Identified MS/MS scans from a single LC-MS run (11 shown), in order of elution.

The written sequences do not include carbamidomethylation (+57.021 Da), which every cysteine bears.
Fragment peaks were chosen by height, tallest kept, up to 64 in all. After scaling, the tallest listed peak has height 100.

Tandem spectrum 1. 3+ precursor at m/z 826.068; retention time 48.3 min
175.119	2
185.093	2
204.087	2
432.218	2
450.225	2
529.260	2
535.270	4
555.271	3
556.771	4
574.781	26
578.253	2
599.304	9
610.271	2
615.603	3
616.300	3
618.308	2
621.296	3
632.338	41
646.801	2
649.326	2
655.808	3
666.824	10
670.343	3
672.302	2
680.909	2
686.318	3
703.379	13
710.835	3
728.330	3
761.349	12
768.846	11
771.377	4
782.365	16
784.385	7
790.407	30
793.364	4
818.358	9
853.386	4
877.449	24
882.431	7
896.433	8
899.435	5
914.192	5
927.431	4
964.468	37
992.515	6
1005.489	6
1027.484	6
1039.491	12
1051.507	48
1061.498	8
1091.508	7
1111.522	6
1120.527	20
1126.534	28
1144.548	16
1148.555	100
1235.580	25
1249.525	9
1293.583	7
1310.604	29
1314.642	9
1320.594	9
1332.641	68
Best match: QKTEEPSVSASPSPSSSSAPSSVSR, probability 99%
Chemical formula: C100H166N30O43; Share of listed intensity explained: 73%; Backbone bonds with an ion: 14 of 24; Measured neutral mass: 2475.182 Da
Identified fragments: y1 (175.119) | internal-PS (185.093) | b8^2 (450.225) | b10^2 (529.260) | y12^2 (574.781) | b5 (616.300) | y13^2 (618.308) | b12^2 (621.296) | y6 (632.338) | b13-H2O^2 (655.808) | y14^2 (666.824) | y7 (703.379) | b7-H2O (782.365) | y8 (790.407) | y9 (877.449) | y19^2 (882.431) | b8 (899.435) | y10 (964.468) | b10-H2O (1039.491) | y11 (1051.507) | b11-H2O (1126.534) | b11 (1144.548) | y12 (1148.555) | y13 (1235.580) | b13-H2O (1310.604) | y14-H2O (1314.642) | y14 (1332.641)

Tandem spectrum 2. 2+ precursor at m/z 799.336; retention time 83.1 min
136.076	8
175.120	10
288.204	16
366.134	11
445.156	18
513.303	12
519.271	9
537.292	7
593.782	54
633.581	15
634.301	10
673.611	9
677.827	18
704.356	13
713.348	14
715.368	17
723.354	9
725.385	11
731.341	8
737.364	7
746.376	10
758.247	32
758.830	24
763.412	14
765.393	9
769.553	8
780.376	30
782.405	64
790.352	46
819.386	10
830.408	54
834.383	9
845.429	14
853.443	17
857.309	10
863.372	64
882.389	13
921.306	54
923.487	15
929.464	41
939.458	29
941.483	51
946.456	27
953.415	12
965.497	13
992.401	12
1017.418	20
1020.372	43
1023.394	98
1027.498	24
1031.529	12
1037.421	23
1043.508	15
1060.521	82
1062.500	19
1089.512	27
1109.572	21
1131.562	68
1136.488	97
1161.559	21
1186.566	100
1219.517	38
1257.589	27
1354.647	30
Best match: QWM(ox)ICGGDDCALR, probability 99%
Chemical formula: C64H100N20O22S3; Share of listed intensity explained: 21%; Backbone bonds with an ion: 7 of 12; Measured neutral mass: 1596.657 Da
Identified fragments: y1 (175.120) | y2 (288.204) | b3-NH3 (445.156) | y4 (519.271) | y5 (634.301) | y8 (863.372) | y9 (1023.394) | y10 (1136.488) | y11-CH4SO (1219.517)

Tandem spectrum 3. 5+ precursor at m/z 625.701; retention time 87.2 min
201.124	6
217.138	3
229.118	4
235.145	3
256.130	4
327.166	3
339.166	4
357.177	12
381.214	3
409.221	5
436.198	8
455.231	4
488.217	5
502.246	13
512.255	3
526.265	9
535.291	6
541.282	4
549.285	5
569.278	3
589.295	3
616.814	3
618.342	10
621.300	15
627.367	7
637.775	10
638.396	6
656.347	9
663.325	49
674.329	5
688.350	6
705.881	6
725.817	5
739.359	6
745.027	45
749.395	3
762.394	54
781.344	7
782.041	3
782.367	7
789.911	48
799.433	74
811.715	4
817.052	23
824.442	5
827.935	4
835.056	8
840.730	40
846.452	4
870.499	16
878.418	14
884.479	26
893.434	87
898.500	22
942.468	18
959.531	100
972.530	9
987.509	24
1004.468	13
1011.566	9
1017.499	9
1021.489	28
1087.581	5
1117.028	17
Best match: SSVSMIASEPDHDDGSVVSHQPIKPDFSR, probability 90%
Chemical formula: C132H206N38O48S; Share of listed intensity explained: 32%; Backbone bonds with an ion: 13 of 28; Measured neutral mass: 3123.469 Da
Identified fragments: b3-H2O (256.130) | y3 (409.221) | y9-H2O^2 (535.291) | y5 (621.300) | y11^2 (656.347) | y18^3 (674.329) | y12^2 (705.881) | y20^3 (745.027) | y6 (749.395) | y22^3 (817.052) | y23^3 (840.730) | y24^3 (878.418) | y17^2 (942.468) | y8 (959.531) | y9 (1087.581) | y20^2 (1117.028)

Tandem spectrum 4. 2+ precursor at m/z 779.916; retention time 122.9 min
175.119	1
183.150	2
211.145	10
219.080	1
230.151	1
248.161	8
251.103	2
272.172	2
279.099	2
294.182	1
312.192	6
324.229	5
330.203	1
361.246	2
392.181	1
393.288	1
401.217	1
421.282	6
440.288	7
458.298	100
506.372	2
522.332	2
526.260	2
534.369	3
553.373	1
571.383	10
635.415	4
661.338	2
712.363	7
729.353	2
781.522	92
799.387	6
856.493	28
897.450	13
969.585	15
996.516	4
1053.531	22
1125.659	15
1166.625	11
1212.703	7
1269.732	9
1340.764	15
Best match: AM(ox)AGSGVLPAAVLETR, probability 90%
Chemical formula: C66H115N19O22S; Share of listed intensity explained: 21%; Backbone bonds with an ion: 7 of 15; Measured neutral mass: 1557.817 Da
Identified fragments: y1 (175.119) | b2 (219.080) | y8 (856.493) | y9 (969.585) | y11 (1125.659) | y12 (1212.703) | y13 (1269.732) | y14 (1340.764)

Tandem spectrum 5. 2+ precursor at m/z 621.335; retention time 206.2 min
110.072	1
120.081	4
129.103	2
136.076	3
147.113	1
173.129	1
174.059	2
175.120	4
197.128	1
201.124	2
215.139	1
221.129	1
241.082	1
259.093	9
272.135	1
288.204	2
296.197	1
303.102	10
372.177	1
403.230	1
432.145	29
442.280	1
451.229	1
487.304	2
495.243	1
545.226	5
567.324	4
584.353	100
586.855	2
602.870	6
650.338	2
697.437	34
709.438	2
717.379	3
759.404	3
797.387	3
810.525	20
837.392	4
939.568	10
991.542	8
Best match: (ac)-MEELIPVVNR, probability 99%
Chemical formula: C54H92N14O17S; Share of listed intensity explained: 81%; Backbone bonds with an ion: 7 of 9; Measured neutral mass: 1240.655 Da
Identified fragments: b1 (174.059) | y1 (175.120) | internal-PV (197.128) | internal-EE-H2O (241.082) | internal-EE (259.093) | y2-NH3 (272.135) | internal-PVV (296.197) | b2 (303.102) | internal-EEL (372.177) | b3 (432.145) | y4 (487.304) | b4 (545.226) | y5-NH3 (567.324) | y5 (584.353) | y6 (697.437) | y7 (810.525) | y8 (939.568)

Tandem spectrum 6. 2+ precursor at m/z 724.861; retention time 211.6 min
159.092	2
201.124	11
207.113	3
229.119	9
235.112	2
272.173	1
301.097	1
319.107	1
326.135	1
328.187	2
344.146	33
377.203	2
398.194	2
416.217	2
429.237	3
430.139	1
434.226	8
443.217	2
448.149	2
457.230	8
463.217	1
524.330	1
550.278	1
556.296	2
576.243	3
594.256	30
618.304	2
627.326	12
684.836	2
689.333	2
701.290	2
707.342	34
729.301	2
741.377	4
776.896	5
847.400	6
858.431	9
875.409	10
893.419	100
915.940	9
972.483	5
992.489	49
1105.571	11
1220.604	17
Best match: DLDLVWLCGTEK, probability 99%
Chemical formula: C64H101N15O21S; Share of listed intensity explained: 82%; Backbone bonds with an ion: 8 of 11; Measured neutral mass: 1447.707 Da
Identified fragments: imm W (159.092) | a2 (201.124) | b2 (229.119) | internal-CGT-H2O (301.097) | internal-CGT (319.107) | b3-H2O (326.135) | internal-DLV (328.187) | b3 (344.146) | y3 (377.203) | y4-H2O (416.217) | a4 (429.237) | y4 (434.226) | internal-CGTE (448.149) | b4 (457.230) | b5 (556.296) | y5-H2O (576.243) | y5 (594.256) | y6-H2O (689.333) | y6 (707.342) | y7-H2O (875.409) | y7 (893.419) | y8 (992.489) | y9 (1105.571) | y10 (1220.604)

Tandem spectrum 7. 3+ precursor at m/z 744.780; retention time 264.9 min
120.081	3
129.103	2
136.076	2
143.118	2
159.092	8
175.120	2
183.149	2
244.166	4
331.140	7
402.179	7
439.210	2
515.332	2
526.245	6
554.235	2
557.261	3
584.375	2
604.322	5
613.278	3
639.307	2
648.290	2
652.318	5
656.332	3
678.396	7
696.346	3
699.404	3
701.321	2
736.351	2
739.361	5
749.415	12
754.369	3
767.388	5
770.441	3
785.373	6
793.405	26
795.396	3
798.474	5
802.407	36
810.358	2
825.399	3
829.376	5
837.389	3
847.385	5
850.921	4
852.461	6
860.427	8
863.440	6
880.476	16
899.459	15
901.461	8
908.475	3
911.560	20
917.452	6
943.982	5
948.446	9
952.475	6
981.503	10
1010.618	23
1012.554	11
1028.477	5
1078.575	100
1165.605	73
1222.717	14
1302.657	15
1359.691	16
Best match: KKEVVDVLVPLIEENALVPK, probability 90%
Chemical formula: C103H178N24O30; Share of listed intensity explained: 13%; Backbone bonds with an ion: 8 of 19; Measured neutral mass: 2231.318 Da
Identified fragments: b2^2 (129.103) | y2 (244.166) | b5 (584.375) | b6 (699.404) | y7 (770.441) | b7 (798.474) | b8 (911.560) | b9 (1010.618) | y11 (1222.717)

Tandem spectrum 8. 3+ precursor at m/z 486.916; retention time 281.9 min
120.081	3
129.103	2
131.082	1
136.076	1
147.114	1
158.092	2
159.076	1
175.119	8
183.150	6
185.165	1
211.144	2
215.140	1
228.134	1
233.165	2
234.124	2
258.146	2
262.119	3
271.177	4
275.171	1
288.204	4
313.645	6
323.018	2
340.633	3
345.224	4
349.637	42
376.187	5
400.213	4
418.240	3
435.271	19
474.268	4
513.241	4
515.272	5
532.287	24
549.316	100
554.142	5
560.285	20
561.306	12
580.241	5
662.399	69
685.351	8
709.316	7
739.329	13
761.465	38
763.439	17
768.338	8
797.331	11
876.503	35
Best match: GTGYRM(ox)DLAFRR, probability 90%
Chemical formula: C62H99N21O18S; Share of listed intensity explained: 43%; Backbone bonds with an ion: 4 of 11; Measured neutral mass: 1457.726 Da
Identified fragments: imm F (120.081) | a2 (131.082) | imm Y (136.076) | y1-NH3 (158.092) | b2 (159.076) | y1 (175.119) | y4^2 (275.171) | y8-NH3^2 (532.287) | y4 (549.316) | y5 (662.399) | b7 (797.331)

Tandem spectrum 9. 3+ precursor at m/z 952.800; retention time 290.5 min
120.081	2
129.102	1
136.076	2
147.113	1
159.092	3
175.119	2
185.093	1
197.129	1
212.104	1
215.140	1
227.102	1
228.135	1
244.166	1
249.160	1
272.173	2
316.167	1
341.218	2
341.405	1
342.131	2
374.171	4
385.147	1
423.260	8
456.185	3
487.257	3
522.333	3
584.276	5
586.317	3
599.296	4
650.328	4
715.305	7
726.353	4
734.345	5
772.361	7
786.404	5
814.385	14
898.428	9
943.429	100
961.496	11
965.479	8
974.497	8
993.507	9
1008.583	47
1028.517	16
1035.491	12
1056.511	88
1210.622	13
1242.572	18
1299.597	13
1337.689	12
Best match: TNRPDMVEIWDTTSSDPEFLVYLK, probability 90%
Chemical formula: C128H194N30O42S; Share of listed intensity explained: 70%; Backbone bonds with an ion: 10 of 23; Measured neutral mass: 2855.378 Da
Identified fragments: imm F (120.081) | y1-H2O (129.102) | imm Y (136.076) | y1 (147.113) | imm W (159.092) | internal-PE (227.102) | internal-DPE (342.131) | internal-PEF (374.171) | y3 (423.260) | internal-PEFL (487.257) | y4 (522.333) | b5 (584.276) | b7 (814.385) | b8 (943.429) | y8 (1008.583) | a9 (1028.517) | b9 (1056.511) | y10 (1210.622) | b10 (1242.572)

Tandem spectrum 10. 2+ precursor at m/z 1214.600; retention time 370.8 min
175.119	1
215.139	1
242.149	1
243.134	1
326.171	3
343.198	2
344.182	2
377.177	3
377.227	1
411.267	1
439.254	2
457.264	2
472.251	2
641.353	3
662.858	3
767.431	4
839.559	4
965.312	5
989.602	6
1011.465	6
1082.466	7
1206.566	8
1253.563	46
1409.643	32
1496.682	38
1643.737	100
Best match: LETLQTVFSGVGNAFNELMSDR, probability 90%
Chemical formula: C105H166N28O36S; Share of listed intensity explained: 86%; Backbone bonds with an ion: 10 of 21; Measured neutral mass: 2427.185 Da
Identified fragments: y1 (175.119) | a2 (215.139) | internal-LQ (242.149) | b2 (243.134) | b3-H2O (326.171) | internal-TLQ (343.198) | b3 (344.182) | y3 (377.177) | b4-H2O (439.254) | b4 (457.264) | b7-H2O (767.431) | y8 (1011.465) | y11 (1253.563) | y13 (1409.643) | y14 (1496.682) | y15 (1643.737)

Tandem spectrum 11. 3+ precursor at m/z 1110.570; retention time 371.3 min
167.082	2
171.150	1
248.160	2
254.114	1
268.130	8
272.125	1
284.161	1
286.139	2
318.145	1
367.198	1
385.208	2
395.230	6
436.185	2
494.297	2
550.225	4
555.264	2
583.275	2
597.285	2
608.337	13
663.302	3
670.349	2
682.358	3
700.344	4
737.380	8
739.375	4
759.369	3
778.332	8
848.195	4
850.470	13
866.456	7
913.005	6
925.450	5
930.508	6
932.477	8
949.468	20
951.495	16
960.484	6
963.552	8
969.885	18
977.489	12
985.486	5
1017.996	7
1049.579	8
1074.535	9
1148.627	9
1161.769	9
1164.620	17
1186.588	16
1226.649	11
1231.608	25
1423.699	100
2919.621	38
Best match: VVPSTPSSLSEVLDALEQDHDFLLEGGVFTK, probability 90%
Chemical formula: C149H233N35O51; Share of listed intensity explained: 42%; Backbone bonds with an ion: 10 of 30; Measured neutral mass: 3328.688 Da
Identified fragments: a2 (171.150) | y2 (248.160) | internal-PSS-H2O (254.114) | internal-PST-H2O (268.130) | internal-PSS (272.125) | internal-VPS (284.161) | internal-PST (286.139) | internal-VPST (385.208) | y3 (395.230) | y4 (494.297) | y6 (608.337) | y7 (737.380) | y13^2 (739.375) | y8 (850.470) | y9 (963.552) | y22^2 (1231.608) | y26^2 (1423.699)

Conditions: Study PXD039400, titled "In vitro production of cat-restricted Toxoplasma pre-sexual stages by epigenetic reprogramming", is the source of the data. Organisms in this study: Homo sapiens and Toxoplasma gondii RH. The study tests whether the transcription factors AP2XII-1 and AP2XI-2 repress merozoite genes in Toxoplasma tachyzoites. Human fibroblasts were infected with an RH strain in which both factors carry auxin-inducible degrons. The cells were treated with indole-3-acetic acid for 24, 32 or 48 h or mock-treated, and whole-proteome changes were measured in three biological replicates per condition. The sample: strain: RH AP2XII-1 mAID / AP2XI-2 mAID; material: infected human foreskin fibroblast cells; genotype: AP2XII-1 and AP2XI-2 conditional double knockdown (auxin-inducible degron); treatment: indole-3-acetic acid (AP2 depletion); time: 48 h; medium: DMEM with 10% fetal bovine serum. Cleaved with trypsin. These spectra were measured on Q Exactive HF.